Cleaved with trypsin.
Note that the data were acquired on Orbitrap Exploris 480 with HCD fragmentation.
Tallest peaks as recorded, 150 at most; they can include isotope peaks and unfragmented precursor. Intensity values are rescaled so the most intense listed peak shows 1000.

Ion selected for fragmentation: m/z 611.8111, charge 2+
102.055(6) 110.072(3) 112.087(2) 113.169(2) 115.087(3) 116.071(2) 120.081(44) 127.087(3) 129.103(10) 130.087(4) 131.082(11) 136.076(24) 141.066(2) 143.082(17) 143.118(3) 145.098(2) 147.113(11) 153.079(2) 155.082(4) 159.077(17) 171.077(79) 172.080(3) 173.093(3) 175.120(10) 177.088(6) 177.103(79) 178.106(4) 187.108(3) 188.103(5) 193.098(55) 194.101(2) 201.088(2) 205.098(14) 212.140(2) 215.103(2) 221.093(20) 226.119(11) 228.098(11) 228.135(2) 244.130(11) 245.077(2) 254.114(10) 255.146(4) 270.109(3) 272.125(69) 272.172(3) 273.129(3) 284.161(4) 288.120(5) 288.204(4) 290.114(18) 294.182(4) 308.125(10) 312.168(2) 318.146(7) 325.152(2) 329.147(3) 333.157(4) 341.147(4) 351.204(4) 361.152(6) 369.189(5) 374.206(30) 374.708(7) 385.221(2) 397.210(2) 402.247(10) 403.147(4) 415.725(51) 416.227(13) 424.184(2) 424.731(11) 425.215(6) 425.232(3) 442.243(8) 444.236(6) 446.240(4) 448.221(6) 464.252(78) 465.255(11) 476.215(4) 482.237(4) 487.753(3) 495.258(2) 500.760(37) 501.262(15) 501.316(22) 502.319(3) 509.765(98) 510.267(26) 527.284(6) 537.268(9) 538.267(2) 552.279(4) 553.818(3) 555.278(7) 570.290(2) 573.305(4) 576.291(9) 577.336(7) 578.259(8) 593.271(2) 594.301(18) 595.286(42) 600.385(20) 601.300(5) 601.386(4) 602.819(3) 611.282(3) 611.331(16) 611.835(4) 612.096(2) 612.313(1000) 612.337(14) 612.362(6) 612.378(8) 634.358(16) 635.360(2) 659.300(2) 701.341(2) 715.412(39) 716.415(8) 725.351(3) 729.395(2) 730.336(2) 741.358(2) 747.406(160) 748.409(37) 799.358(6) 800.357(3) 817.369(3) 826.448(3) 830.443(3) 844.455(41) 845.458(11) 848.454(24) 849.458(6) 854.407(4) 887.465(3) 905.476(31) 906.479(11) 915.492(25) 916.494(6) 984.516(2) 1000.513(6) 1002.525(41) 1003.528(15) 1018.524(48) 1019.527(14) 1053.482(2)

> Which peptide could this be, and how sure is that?
GYSAEDVVNLR
Est. probability: 99%

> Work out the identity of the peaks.
a2 at 193.098, y7 at 844.455, y9 at 1002.525, y6 at 715.412, y8 at 915.492, immonium Y at 136.076, y4 at 501.316, y5 at 600.385, b2 at 221.093, b3-H2O at 290.114, y9 isotope at 1003.528, y7 isotope at 845.458, y3 at 402.247, b3 at 308.125, y1 at 175.120, y6 isotope at 716.415, y8 isotope at 916.494, b4-H2O at 361.152, immonium E at 102.055, SAE internal at 288.120, y5 isotope at 601.386, SAED internal at 403.147, y2 at 288.204, y4 isotope at 502.319, y7-H2O at 826.448, SAE-H2O internal at 270.109, y9-H2O at 984.516, a2 isotope at 194.101, immonium R-NH3 at 112.087, y3-NH3 at 385.221

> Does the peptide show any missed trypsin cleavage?
Zero missed sites.

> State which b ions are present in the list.
b2 and b3.